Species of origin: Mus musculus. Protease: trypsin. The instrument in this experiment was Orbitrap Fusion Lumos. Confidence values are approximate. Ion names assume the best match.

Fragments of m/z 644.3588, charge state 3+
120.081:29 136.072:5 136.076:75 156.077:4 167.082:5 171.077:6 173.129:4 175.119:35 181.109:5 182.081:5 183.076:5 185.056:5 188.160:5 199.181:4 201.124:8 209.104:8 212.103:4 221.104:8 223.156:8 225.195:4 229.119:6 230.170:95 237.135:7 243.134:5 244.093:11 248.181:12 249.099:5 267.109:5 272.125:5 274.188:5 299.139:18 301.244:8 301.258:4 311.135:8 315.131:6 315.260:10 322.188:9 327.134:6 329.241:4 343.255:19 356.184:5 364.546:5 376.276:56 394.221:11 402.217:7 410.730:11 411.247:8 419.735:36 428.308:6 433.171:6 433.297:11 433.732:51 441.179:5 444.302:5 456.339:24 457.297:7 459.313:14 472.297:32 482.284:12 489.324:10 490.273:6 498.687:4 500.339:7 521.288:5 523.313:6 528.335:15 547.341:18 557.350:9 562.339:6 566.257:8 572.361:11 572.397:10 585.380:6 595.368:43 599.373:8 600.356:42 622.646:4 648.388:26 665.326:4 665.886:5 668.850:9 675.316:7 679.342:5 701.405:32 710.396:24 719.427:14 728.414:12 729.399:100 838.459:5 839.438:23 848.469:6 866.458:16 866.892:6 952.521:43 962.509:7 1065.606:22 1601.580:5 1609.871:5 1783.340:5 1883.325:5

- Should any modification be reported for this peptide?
  Yes, the peptide is modified: a TMT 6/10/11-plex tag on the N-terminus.

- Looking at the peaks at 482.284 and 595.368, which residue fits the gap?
  Delta = 113.084; match: leucine or isoleucine (L/I) (residue mass 113.084).

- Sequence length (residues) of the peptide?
  14 amino acid residues.

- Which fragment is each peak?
  - 175.119: y1
- 274.188: y2
- 411.247: y3
- 482.284: y4
- 595.368: y5
- 710.396: y6
- 839.438: y7
- 952.521: y8
- 1065.606: y9
- 343.255: b1
- 472.297: b2
- 600.356: b3
- 729.399: b4
- 866.458: b5
- 433.732: b5++
- 490.273: b6++
- 668.850: b9++
- 394.221: y3-NH3
- 962.509: b6-NH3
- 315.260: a1
- 444.302: a2
- 572.361: a3
- 701.405: a4
- 838.459: a5
- 322.188: int(IAH)
- 230.170: tag ion

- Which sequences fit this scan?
  [TMT6plex]-LEQEHLLEDIAHVR
Estimated probability: 0.99
Also possible: none found

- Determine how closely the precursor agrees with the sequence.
  By calculation the m/z is 644.3564, which means an error of +3.7 ppm.

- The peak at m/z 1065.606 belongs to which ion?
  m/z 1065.606: y9, the last 9 residues (LLEDIAHVR), charge 1+.